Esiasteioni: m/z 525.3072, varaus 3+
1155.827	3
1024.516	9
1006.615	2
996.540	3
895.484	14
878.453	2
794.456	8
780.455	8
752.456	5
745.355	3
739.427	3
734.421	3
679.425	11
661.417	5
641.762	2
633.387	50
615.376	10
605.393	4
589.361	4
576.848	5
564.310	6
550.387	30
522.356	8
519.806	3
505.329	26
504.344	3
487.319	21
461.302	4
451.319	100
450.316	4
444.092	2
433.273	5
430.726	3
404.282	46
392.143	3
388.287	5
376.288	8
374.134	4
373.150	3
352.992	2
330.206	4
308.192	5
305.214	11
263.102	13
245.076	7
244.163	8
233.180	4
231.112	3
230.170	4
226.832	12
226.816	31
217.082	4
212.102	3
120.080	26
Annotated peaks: {"y1 +K[TMTpro]": 451.32, "y2 +V": 550.39, "y3 +E": 679.43, "y4 +D": 794.46, "b1 +[TMTpro]-V": 404.28, "b2 +T": 505.33, "b3 +Q": 633.39, "b4 +F": 780.46, "b5 +D": 895.48, "b6 +E": 1024.52, "y3-18": 661.42, "b2-18": 487.32, "b3-18": 615.38, "b5-17": 878.45, "a1": 376.29, "a3": 605.39, "a4": 752.46, "internal-DE-28": 217.08, "internal-DE": 245.08, "internal-FD": 263.10, "internal-FDE-18": 374.13, "internal-FDE": 392.14, "imm(F)": 120.08, "cleaved tag": 305.21}
Putative IDs: {"[TMTpro]-VTQFDEVK[TMTpro]": "99%"}
Modifications: a TMTpro tag on the N-terminus and a TMTpro tag on K8; Chemical formula: C59[13C]14H118N12[15N]4O21; Theoretical neutral mass: 1572.9009 Da; Error: -0.7 ppm; Order taken from the database: none

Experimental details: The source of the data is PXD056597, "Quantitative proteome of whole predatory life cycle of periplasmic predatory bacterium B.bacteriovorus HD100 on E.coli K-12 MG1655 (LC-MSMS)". Source organism: Bdellovibrio bacteriovorus HD100. Sample details: strain: HD100 and K-12 MG1655; material: cell pellet; genotype: wild type; medium: Ca/HEPES buffer. The digesting enzyme was trypsin. Data acquired on Orbitrap Fusion Lumos.